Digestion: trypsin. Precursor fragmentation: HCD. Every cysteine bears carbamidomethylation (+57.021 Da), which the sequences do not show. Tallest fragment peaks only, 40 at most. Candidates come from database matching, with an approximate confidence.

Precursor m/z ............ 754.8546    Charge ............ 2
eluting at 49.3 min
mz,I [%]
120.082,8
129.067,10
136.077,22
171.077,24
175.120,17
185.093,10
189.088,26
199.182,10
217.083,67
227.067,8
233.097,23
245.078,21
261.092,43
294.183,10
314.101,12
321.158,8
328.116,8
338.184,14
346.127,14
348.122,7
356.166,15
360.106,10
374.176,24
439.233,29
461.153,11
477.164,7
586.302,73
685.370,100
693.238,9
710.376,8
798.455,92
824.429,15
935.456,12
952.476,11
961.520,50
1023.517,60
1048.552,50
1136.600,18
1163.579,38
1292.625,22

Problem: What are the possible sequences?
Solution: {"TDEDSYIVFTYR": "99%"}

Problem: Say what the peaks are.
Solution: 120.082 [F immonium] | 136.077 [Y immonium] | 175.120 [y(1)] | 189.088 [a(2)] | 217.083 [b(2)] | 227.067 [int(DE-H2O)] | 245.078 [int(DE)] | 321.158 [y(2)-NH3] | 328.116 [b(3)-H2O] | 338.184 [y(2)] | 346.127 [b(3)] | 360.106 [int(DED)] | 439.233 [y(3)] | 461.153 [b(4)] | 586.302 [y(4)] | 685.370 [y(5)] | 693.238 [b(6)-H2O] | 798.455 [y(6)] | 961.520 [y(7)] | 1048.552 [y(8)] | 1163.579 [y(9)] | 1292.625 [y(10)]

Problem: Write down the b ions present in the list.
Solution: b2, b3 and b4.

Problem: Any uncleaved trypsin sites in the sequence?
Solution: No site was missed.

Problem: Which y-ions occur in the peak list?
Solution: y1, y2, y3, y4, y5, y6, y7, y8, y9 and y10.